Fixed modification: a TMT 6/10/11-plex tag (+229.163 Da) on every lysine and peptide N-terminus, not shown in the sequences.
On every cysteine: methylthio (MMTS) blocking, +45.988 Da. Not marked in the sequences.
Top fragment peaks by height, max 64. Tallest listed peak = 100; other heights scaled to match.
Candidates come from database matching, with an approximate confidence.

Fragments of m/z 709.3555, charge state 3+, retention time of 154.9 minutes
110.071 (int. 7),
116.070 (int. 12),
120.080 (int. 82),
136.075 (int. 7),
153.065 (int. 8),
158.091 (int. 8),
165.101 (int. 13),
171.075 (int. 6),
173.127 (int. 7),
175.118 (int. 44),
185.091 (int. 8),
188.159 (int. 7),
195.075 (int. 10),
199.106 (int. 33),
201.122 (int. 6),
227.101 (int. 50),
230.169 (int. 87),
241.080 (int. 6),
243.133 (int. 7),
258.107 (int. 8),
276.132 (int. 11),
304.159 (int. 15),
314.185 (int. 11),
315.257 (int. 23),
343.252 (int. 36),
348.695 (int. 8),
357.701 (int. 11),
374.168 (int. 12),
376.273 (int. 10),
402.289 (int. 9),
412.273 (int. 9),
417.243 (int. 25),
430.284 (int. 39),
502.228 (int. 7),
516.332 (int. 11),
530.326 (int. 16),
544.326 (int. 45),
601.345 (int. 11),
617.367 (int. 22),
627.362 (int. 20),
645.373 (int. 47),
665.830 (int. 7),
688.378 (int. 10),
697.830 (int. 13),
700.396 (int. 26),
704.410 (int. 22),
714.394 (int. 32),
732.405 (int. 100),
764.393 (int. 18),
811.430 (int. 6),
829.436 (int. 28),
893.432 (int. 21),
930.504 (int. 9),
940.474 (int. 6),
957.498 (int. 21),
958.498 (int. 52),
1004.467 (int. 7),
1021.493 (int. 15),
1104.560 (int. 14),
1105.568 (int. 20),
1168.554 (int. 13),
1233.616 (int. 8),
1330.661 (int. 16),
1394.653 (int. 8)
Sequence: LSNTSPEFQEM[+15.9949]SLLER
Confidence: very strong, 99%
Mods: oxidation on M11
Chemical formula: C88[13C]4H149N22[15N]O32S
Explained intensity: 87%
Cleavages seen: 13 of 15
Precursor neutral mass: 2125.045 Da
Residues whose order the peaks leave open: P6-E7, M11-S12
Fragment assignments: 120.080 -> F immonium, 158.091 -> y1-NH3, 173.127 -> internal-SL-CO, 175.118 -> y1, 185.091 -> internal-SP, 199.106 -> internal-PE-CO, 201.122 -> internal-SL, 227.101 -> internal-PE, 230.169 -> intact tag, 243.133 -> internal-LE, 258.107 -> internal-QE, 276.132 -> internal-FQ, 304.159 -> y2, 315.257 -> a1, 343.252 -> b1, 374.168 -> internal-PEF, 402.289 -> a2, 412.273 -> b2-H2O, 417.243 -> y3, 430.284 -> b2, 502.228 -> internal-PEFQ, 516.332 -> a3, 530.326 -> y4, 544.326 -> b3, 627.362 -> b4-H2O, 645.373 -> b4, 665.830 -> y11-CH4SO^2, 697.830 -> y11^2, 700.396 -> y6-CH4SO, 704.410 -> a5, 714.394 -> b5-H2O, 732.405 -> b5, 764.393 -> y6, 829.436 -> y7-CH4SO, 893.432 -> y7, 930.504 -> a7, 957.498 -> y8-CH4SO, 958.498 -> b7, 1004.467 -> y8-NH3, 1021.493 -> y8, 1104.560 -> y9-CH4SO, 1105.568 -> b8, 1168.554 -> y9, 1233.616 -> b9, 1330.661 -> y11-CH4SO, 1394.653 -> y11

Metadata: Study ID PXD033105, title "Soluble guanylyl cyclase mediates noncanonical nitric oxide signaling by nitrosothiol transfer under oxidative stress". Organisms in this study: Mus musculus and Rattus norvegicus. The study asks how soluble guanylyl cyclase (GC1) alpha subunit transfers nitrosothiols to other proteins (transnitrosation) under oxidative stress, including to oxidized thioredoxin 1 and RhoA. Cysteine S-nitrosation targets were identified by TMT-labelled quantitative proteomics with biotin-switch enrichment of modified peptides. Proteolysis was carried out with trypsin. The experiment used Q Exactive HF as its mass spectrometer.